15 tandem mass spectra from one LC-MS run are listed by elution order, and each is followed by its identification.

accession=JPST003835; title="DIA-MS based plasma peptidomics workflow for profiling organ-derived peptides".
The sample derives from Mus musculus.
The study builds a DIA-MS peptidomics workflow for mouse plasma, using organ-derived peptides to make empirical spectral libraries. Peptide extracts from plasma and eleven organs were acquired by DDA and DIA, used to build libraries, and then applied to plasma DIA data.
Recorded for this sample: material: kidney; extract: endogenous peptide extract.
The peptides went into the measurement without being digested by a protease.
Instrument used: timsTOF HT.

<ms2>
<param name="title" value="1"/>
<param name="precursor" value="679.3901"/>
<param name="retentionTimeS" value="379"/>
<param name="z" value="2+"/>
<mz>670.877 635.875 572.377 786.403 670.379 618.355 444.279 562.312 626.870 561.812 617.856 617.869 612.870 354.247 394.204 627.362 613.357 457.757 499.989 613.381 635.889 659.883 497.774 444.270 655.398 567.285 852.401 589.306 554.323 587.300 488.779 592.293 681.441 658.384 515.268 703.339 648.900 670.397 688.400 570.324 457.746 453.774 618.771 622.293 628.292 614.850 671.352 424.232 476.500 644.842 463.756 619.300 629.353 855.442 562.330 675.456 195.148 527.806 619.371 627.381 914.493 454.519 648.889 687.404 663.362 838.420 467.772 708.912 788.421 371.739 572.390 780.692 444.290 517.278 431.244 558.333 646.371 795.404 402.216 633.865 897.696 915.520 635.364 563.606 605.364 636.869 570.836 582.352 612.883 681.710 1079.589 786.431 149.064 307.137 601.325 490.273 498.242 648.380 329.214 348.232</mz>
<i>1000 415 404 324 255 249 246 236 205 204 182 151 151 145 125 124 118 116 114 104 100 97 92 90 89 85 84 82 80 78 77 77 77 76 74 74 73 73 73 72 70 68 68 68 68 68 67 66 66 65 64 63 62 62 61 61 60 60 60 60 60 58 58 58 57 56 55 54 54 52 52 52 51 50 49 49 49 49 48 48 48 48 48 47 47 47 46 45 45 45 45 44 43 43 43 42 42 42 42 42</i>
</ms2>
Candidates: {"FPNRRDKPKLS": 0.99}
Molecular formula: C60H100N20O16
Matched peaks:
y3-H2O: 329.214
int KPK: 354.247
y4: 444.279
b7^2: 457.746
b8-NH3^2: 497.774
b4-NH3: 498.242
b4: 515.268
b9-NH3^2: 561.812
b9-NH3^2 iso1: 562.312
b9^2: 570.324
y5: 572.377
b10-H2O^2: 617.856
b10-NH3^2: 618.355
b10^2: 626.870
p-H2O^2: 670.379
p-NH3^2: 670.877
y6: 687.404
b6: 786.403
b7: 914.493

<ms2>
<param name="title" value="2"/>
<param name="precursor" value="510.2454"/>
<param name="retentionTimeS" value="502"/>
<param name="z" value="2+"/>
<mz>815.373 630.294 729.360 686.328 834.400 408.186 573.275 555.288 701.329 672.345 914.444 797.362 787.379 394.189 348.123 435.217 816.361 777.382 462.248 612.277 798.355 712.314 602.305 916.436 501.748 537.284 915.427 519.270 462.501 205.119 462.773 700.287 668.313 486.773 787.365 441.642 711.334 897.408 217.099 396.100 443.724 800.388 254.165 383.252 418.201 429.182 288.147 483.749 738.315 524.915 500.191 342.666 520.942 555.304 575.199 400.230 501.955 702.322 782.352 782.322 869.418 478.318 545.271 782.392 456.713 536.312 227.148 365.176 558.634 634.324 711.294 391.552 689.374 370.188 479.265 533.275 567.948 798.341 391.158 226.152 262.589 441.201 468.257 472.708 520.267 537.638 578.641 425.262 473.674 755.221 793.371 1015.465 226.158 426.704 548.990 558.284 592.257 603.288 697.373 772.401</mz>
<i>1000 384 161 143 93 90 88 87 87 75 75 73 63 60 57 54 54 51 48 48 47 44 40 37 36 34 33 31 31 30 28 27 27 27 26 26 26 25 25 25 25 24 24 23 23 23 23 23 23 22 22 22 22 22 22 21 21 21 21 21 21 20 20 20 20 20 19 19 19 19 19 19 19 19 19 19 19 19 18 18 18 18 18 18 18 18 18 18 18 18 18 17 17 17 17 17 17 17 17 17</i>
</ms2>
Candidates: {"NAGPKSMEVS": 0.99}
Molecular formula: C41H70N12O16S
Matched peaks:
y2: 205.119
int SME: 348.123
b8^2: 408.186
b5: 468.257
b6-H2O: 537.284
b6: 555.288
b7-H2O: 668.313
b7: 686.328
y7: 777.382
a8: 787.379
b8-H2O: 797.362
b8-NH3: 798.341
b8: 815.373
y8: 834.400
b9-NH3: 897.408
b9: 914.444

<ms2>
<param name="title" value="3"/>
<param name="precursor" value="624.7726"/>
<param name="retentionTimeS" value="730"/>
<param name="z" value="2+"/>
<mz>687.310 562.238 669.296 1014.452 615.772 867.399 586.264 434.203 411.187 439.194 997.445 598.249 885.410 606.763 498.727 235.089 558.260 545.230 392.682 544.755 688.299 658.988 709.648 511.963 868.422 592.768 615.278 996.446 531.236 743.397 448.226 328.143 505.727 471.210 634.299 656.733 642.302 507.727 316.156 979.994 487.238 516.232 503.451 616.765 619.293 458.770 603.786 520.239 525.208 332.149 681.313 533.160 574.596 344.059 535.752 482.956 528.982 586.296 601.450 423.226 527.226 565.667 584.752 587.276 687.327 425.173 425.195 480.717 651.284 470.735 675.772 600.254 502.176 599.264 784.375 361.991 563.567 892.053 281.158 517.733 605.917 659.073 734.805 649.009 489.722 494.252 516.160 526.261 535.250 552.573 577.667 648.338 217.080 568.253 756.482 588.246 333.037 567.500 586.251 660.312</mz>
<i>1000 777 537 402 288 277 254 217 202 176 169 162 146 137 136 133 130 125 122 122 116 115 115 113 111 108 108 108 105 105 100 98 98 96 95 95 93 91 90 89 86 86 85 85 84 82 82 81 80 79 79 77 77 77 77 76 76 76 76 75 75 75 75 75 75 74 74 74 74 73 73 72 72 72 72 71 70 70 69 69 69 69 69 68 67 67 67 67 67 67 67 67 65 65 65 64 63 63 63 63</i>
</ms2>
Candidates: {"AHTEFTPTETD": 0.99}
Molecular formula: C53H77N13O22
Matched peaks:
y2-H2O: 217.080
y2: 235.089
b7^2: 392.682
b8-H2O^2: 434.203
b4: 439.194
b9-H2O^2: 498.727
b9^2: 507.727
b10^2: 558.260
y5: 562.238
b5-H2O: 568.253
b5: 586.264
p-H2O^2: 615.772
b6-H2O: 669.296
b6: 687.310
b7: 784.375
b8-H2O: 867.399
b8: 885.410
b9-H2O: 996.446
b9: 1014.452

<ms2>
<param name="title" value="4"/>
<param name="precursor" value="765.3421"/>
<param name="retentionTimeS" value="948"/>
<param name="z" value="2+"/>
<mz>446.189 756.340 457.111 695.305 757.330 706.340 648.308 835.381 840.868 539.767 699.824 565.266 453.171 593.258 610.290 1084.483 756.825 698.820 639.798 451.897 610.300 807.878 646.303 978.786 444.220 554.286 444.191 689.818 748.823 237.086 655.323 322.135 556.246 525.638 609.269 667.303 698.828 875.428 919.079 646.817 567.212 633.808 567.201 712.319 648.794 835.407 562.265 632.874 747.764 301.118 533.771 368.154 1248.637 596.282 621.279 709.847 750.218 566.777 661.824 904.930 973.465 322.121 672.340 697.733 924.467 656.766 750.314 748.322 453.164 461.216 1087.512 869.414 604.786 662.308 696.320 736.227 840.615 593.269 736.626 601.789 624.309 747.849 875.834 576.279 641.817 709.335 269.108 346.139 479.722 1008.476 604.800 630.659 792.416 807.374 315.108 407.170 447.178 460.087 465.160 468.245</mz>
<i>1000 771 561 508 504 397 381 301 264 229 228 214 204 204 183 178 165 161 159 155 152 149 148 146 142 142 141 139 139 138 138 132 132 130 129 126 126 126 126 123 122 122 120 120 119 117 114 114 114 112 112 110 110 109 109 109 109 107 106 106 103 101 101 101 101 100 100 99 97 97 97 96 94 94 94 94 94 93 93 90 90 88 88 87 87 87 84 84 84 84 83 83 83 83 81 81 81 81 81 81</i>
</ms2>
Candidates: {"KDSDFLEKNMSTD": 0.99}
Molecular formula: C63H100N16O26S
Matched peaks:
y3: 322.121
b4: 446.189
y4: 453.164
int KNMS: 461.216
int DSDF: 465.160
a5: 565.266
y5: 567.212
b5: 593.258
b10-NH3^2: 596.282
b10^2: 604.786
b11-NH3^2: 639.798
b11^2: 648.308
b12-H2O^2: 689.818
y6: 695.305
b12^2: 698.828
b6: 706.340
p-H2O^2: 756.340
p-NH3^2: 756.825
b7: 835.381
y9: 1084.483

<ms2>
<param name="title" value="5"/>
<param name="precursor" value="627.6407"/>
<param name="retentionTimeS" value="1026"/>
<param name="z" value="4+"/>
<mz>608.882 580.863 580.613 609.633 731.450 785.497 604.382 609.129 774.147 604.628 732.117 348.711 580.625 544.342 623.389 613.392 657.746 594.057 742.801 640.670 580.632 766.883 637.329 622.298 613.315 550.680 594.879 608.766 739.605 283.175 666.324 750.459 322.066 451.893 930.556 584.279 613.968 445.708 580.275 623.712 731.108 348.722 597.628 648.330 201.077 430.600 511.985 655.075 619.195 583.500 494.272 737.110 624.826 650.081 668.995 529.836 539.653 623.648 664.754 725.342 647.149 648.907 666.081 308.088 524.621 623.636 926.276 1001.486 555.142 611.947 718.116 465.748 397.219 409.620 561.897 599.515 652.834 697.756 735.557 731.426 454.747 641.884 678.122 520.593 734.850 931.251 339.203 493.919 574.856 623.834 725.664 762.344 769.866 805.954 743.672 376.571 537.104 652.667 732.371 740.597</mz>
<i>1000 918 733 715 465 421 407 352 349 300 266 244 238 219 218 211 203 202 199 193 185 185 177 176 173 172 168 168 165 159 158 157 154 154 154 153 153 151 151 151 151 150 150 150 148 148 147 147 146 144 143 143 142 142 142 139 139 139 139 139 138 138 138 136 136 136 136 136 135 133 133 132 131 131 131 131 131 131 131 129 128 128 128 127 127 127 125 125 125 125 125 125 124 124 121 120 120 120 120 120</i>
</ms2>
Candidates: {"GPKSVARIAKLEKAKAKELATKLG": 0.90}
Molecular formula: C112H203N33O31
Matched peaks:
b3: 283.175
b7^2: 348.711
y10^2: 529.836
p-NH3^4: 623.389
p-NH3^4 iso1: 623.636
b21^3: 731.108
y7: 731.426
y14^2: 750.459
y9: 930.556

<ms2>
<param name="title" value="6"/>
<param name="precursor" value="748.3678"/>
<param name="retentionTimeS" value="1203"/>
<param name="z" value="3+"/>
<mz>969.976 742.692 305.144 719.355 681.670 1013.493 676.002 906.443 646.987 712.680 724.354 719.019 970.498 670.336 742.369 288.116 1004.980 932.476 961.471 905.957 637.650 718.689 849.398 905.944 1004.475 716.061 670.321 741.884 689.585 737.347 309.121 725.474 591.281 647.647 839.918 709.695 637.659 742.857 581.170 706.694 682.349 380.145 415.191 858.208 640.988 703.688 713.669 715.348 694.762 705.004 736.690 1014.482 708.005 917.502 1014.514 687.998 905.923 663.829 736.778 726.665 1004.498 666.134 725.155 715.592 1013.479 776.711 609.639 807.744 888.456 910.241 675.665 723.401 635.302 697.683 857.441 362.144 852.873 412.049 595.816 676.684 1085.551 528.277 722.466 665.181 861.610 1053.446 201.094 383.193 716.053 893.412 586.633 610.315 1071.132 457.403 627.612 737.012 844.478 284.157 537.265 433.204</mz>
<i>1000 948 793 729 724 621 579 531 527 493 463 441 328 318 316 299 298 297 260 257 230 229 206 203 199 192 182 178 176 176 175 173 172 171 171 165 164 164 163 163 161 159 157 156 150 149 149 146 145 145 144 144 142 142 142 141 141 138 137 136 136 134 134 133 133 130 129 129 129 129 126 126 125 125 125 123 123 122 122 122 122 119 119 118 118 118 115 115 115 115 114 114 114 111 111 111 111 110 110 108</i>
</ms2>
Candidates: {"TDYGKDLMEKAKTSEIQSQA": 0.90}
Molecular formula: C94H155N25O36S
Matched peaks:
y3-NH3: 288.116
y3: 305.144
b3: 380.145
y4-H2O: 415.191
y4: 433.204
y5-H2O: 528.277
b10^2: 591.281
y11^2: 595.816
p-H2O^3: 742.369
p-NH3^3: 742.692
y15^2: 839.918
b15^2: 849.398
b16^2: 905.944
y17^2: 932.476
b17-NH3^2: 961.471
b17^2: 969.976
b18-H2O^2: 1004.498
b18-NH3^2: 1004.980
b18^2: 1013.493
b9: 1053.446

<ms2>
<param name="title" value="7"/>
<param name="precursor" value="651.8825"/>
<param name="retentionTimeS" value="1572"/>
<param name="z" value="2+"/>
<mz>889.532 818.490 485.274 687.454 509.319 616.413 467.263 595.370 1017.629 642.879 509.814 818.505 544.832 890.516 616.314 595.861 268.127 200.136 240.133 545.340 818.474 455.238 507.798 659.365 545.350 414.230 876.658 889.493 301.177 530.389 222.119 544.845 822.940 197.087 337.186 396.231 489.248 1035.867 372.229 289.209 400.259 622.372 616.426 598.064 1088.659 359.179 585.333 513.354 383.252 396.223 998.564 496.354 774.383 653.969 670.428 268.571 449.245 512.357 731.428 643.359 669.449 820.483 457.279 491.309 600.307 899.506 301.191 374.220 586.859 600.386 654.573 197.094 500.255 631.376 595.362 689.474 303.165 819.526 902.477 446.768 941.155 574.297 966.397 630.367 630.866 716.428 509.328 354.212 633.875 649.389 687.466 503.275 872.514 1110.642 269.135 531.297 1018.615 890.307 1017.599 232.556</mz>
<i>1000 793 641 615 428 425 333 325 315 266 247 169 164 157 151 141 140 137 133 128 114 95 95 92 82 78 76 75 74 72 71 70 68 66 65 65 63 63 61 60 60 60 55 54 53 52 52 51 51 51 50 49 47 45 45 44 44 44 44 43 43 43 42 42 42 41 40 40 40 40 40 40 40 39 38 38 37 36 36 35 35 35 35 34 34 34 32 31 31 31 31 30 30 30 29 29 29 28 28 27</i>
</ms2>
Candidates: {"GDIKAMLGLTKR": 0.90}
Molecular formula: C56H103N17O16S
Matched peaks:
b3-H2O: 268.127
b4-H2O: 396.223
int GLTK: 400.259
a5: 457.279
b5-H2O: 467.263
b5: 485.274
y9^2: 509.319
b6: 616.314
p-H2O^2: 642.879
y6-H2O: 669.449
y6-NH3: 670.428
y6: 687.454
y7: 818.490
y8-NH3: 872.514
y8: 889.532
b9: 899.506
y9: 1017.629
b11-H2O: 1110.642

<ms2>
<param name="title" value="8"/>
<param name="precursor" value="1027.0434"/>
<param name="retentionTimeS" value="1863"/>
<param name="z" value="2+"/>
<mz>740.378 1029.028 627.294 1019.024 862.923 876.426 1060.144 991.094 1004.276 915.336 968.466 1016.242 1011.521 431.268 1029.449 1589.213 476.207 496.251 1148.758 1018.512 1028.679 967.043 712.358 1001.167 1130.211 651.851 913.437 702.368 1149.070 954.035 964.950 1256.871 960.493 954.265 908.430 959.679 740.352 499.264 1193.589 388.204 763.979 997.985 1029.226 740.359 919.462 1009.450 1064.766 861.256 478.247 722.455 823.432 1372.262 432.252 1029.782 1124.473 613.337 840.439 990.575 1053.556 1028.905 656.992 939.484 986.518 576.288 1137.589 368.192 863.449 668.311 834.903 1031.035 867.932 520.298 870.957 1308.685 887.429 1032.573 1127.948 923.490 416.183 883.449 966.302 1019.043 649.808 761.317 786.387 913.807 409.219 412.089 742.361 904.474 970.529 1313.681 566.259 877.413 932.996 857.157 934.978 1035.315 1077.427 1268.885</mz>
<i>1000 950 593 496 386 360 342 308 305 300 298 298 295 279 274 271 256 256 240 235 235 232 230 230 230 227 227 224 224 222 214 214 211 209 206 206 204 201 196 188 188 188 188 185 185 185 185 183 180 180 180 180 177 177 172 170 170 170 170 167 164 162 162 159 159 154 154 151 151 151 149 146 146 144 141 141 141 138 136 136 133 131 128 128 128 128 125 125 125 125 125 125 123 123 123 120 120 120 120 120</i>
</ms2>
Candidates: {"(-17.03)-QQKQMIPLQVSTQEKNGL": 0.90}
Molecular formula: C88H149N25O29S
Matched peaks:
b3: 368.192
y4: 431.268
b4-H2O: 478.247
b4: 496.251
b5: 627.294
b6: 740.378
y8: 876.426
b16^2: 932.996
p-NH3^2: 1018.512
y12: 1313.681

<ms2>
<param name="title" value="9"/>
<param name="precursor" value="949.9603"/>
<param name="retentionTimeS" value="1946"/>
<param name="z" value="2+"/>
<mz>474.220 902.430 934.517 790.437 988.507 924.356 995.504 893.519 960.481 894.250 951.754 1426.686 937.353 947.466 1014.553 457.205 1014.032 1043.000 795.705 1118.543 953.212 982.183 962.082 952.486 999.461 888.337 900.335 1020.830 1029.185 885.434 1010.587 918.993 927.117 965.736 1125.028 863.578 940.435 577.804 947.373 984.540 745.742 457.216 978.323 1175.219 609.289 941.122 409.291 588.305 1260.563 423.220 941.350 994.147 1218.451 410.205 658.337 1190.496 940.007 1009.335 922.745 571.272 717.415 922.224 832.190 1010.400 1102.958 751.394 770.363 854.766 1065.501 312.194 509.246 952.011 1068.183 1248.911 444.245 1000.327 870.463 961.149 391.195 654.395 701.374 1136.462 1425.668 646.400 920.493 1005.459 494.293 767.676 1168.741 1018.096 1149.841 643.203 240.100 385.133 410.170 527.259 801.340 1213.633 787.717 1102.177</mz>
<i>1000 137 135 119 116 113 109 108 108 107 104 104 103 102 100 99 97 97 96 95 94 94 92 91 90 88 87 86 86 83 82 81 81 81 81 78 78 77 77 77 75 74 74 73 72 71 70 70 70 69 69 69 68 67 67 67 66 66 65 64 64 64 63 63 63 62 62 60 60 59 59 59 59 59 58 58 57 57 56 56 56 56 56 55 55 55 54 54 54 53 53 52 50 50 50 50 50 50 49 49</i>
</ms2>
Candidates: {"TIPVTEMQDPEALPTEQ": 0.90}
Molecular formula: C81H131N19O31S
Matched peaks:
b3: 312.194
y4: 474.220
b5-H2O: 494.293
y6: 658.337
y7-NH3: 770.363
y9: 999.461
b13: 1425.668

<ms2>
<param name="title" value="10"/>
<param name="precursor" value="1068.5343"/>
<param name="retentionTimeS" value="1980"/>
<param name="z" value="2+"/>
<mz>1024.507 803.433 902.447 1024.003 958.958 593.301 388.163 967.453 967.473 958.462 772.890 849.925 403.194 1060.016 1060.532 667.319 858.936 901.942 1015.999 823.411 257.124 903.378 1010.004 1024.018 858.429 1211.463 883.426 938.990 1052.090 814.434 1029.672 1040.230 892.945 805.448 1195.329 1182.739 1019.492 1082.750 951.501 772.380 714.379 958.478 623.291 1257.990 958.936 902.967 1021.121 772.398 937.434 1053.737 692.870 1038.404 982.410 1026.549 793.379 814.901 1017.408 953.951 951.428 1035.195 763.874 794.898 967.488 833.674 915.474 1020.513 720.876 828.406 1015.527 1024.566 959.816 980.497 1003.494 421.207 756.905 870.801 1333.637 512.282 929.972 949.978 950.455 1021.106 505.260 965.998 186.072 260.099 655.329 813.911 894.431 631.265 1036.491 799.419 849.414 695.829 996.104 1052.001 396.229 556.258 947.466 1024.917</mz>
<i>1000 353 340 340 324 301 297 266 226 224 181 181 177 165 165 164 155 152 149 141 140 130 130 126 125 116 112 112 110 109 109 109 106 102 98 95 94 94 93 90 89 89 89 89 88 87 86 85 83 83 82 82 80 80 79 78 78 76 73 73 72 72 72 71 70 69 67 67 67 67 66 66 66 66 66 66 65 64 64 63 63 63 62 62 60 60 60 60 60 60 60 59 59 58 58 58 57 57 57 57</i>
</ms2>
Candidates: {"MQQPAVHVQGQEPLTASMLA": 0.99}
Molecular formula: C91H150N26O29S2
Matched peaks:
b3: 388.163
y4-H2O: 403.194
y4: 421.207
b5: 556.258
y6: 593.301
b6: 655.329
b12^2: 667.319
b14-NH3^2: 763.874
b14^2: 772.380
y8: 803.433
b15-H2O^2: 813.911
b16-H2O^2: 849.414
b16-NH3^2: 849.925
b16^2: 858.429
b16^2 iso1: 858.936
b17-H2O^2: 892.945
b17^2: 901.942
y18-H2O^2: 929.972
y18^2: 938.990
b18-H2O^2: 958.462
b18-NH3^2: 958.958
b18^2: 967.473
b9: 1019.492
b19^2: 1024.003
p-NH3^2: 1060.016
y10: 1060.532
b12: 1333.637

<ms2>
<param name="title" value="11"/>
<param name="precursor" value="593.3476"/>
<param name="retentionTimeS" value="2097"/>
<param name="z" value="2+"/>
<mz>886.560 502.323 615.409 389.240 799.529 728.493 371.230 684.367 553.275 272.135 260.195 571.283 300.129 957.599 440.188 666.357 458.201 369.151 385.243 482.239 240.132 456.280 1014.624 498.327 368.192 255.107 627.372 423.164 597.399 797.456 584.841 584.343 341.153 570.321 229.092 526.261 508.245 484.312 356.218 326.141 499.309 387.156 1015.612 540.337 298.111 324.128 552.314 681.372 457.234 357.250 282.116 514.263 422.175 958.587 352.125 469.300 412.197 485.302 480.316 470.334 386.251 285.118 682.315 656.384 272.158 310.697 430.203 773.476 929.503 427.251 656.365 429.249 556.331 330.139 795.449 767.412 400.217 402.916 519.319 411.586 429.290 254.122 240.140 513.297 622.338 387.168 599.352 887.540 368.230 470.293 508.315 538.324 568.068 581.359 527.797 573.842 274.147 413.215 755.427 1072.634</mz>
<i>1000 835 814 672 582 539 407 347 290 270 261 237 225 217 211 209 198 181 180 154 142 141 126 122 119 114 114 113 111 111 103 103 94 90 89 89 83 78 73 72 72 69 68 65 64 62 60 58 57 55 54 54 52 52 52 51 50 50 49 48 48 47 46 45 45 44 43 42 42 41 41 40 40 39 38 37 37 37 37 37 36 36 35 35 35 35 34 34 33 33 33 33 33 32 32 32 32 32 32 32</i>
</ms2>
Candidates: {"GGGGASALLIEKL": 0.99}
Molecular formula: C52H92N14O17
Matched peaks:
b4: 229.092
y2: 260.195
a5: 272.135
int SAL: 272.158
b5-H2O: 282.116
b5: 300.129
int LIE: 356.218
b6-H2O: 369.151
y3-H2O: 371.230
int SALL: 385.243
y3: 389.240
a7: 430.203
b7-H2O: 440.188
b7: 458.201
int LLIE: 469.300
y9-H2O^2: 470.293
y4-H2O: 484.312
y4-NH3: 485.302
y4: 502.323
b12^2: 527.797
b8-H2O: 553.275
b8: 571.283
p-H2O^2: 584.343
p-H2O^2 iso1: 584.841
y5-H2O: 597.399
y5: 615.409
b9-H2O: 666.357
b9: 684.367
y6: 728.493
b10: 797.456
y7: 799.529
y8: 886.560
y9: 957.599
y10: 1014.624

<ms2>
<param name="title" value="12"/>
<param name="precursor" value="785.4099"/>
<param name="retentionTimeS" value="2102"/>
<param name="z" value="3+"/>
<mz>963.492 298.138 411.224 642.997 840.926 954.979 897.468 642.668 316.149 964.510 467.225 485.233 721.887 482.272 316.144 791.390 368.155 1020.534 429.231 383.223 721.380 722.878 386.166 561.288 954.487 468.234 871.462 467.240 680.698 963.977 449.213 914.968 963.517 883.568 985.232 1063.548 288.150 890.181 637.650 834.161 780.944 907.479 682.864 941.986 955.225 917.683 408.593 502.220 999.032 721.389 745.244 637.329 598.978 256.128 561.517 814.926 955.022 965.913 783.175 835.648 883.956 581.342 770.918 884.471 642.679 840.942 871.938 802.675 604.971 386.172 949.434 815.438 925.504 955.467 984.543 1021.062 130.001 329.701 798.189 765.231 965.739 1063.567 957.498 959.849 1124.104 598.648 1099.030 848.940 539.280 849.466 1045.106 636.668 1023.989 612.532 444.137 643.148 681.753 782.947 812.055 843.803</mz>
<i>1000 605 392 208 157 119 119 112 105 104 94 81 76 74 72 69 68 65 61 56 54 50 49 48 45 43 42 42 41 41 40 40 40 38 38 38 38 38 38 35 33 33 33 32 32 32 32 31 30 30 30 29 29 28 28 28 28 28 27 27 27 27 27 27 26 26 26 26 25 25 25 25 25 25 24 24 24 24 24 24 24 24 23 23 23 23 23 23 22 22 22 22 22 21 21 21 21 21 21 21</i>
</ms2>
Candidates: {"(+42.01)-SVSIPSNSVPSSASRFQVHVIN": 0.90}
Molecular formula: C102H164N30O34
Matched peaks:
a3: 288.150
b3-H2O: 298.138
b3: 316.149
int PSNS: 386.166
b4-H2O: 411.224
b4: 429.231
y4: 482.272
int PSNSV: 485.233
y5: 581.342
y13^2: 721.380
y13^2 iso1: 721.887
y14^2: 770.918
y16^2: 871.462
y17^2: 914.968
y18-H2O^2: 954.487
y18-NH3^2: 954.979
y18^2: 963.492
y20^2: 1063.548

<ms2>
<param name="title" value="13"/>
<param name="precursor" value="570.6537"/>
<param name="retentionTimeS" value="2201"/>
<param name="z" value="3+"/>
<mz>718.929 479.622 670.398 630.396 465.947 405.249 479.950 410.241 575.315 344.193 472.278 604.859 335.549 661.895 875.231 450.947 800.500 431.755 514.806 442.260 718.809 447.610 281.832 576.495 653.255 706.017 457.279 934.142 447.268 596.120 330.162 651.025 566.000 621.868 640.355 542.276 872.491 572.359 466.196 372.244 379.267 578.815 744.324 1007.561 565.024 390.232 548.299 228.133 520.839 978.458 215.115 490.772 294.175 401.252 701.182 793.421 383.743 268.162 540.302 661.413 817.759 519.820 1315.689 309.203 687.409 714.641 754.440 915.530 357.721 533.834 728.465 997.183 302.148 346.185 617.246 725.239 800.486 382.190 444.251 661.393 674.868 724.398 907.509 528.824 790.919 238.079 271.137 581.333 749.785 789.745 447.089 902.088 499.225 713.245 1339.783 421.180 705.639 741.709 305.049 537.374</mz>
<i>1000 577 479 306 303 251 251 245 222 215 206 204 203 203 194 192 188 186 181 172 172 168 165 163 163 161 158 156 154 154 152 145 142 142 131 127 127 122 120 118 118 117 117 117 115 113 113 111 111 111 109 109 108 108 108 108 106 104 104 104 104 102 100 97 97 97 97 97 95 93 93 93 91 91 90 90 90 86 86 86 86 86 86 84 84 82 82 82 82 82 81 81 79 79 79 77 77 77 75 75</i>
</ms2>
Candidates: {"SDAPPLTLDGIKDRVL": 0.99}
Molecular formula: C75H128N20O25
Matched peaks:
y6^2: 372.244
y13^3: 479.622
y9^2: 514.806
int PLTLD: 540.302
y11^2: 621.868
y5: 630.396
y12-H2O^2: 661.393
y12-NH3^2: 661.895
y12^2: 670.398
y13^2: 718.929
y14^2: 754.440
y7: 800.500
y8: 915.530
y12: 1339.783

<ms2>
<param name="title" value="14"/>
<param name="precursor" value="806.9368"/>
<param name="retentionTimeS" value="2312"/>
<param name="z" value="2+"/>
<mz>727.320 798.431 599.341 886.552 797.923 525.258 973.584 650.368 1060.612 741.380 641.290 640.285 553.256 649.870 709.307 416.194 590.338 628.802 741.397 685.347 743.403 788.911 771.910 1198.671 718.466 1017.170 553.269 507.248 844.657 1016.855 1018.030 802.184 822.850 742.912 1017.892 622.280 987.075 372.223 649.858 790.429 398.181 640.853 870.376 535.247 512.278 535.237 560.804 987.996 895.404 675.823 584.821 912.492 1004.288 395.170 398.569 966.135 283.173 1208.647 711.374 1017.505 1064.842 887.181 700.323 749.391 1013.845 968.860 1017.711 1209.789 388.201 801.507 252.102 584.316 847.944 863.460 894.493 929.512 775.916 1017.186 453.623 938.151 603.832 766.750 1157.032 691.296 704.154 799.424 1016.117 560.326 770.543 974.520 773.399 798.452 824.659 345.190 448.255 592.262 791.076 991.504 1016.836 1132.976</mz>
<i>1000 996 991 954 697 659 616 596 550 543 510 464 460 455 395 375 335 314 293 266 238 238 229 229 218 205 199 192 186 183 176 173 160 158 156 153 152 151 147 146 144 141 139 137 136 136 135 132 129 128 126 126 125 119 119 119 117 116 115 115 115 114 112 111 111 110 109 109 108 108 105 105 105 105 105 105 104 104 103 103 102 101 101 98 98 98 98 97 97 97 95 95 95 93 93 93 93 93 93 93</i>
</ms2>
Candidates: {"AGWTHSSPAGFRLLL": 0.99}
Molecular formula: C75H113N21O19
Matched peaks:
a4: 388.201
b4-H2O: 398.181
b4: 416.194
a5: 525.258
b5-H2O: 535.237
b5: 553.256
y11-H2O^2: 590.338
y11^2: 599.341
b6-H2O: 622.280
b6: 640.285
y12-H2O^2: 640.853
y12^2: 649.870
y12^2 iso1: 650.368
b7-H2O: 709.307
y6: 718.466
b7: 727.320
b14^2: 741.380
y13^2: 742.912
p-H2O^2: 797.923
p-NH3^2: 798.431
y8: 886.552
b9: 895.404
y9: 973.584
y10: 1060.612

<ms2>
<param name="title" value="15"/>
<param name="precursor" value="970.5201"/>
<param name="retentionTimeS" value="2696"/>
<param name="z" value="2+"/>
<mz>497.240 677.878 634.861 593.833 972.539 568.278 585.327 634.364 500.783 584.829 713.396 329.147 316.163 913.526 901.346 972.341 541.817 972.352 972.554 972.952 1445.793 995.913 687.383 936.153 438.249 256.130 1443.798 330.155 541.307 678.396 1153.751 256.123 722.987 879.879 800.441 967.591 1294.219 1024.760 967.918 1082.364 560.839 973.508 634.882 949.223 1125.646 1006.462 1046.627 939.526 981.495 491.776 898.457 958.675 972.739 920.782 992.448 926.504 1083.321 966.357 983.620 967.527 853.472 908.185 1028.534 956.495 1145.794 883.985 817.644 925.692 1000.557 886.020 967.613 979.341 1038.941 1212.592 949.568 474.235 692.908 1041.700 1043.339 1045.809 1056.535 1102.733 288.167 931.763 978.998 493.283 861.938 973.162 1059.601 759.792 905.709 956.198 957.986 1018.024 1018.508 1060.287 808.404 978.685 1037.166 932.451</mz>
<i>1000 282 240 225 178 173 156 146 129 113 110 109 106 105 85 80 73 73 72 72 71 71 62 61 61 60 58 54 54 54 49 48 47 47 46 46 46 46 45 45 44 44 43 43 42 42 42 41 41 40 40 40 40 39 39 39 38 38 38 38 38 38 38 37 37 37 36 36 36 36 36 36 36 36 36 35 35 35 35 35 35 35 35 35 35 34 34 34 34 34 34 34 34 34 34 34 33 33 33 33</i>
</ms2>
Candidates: {"(+42.01)-AAPRPPPAISVSVSAPAFY": 0.90}
Molecular formula: C91H138N22O25
Matched peaks:
int SAP: 256.130
y2: 329.147
b4: 438.249
b10-H2O^2: 491.776
y4: 497.240
b10^2: 500.783
b11-H2O^2: 541.307
y5: 568.278
b12-H2O^2: 584.829
b12-H2O^2 iso1: 585.327
b12^2: 593.833
b13-H2O^2: 634.364
b13-NH3^2: 634.861
b14-H2O^2: 677.878
b15-H2O^2: 713.396
b8: 800.441
b9: 913.526
b10: 1000.557
b15: 1443.798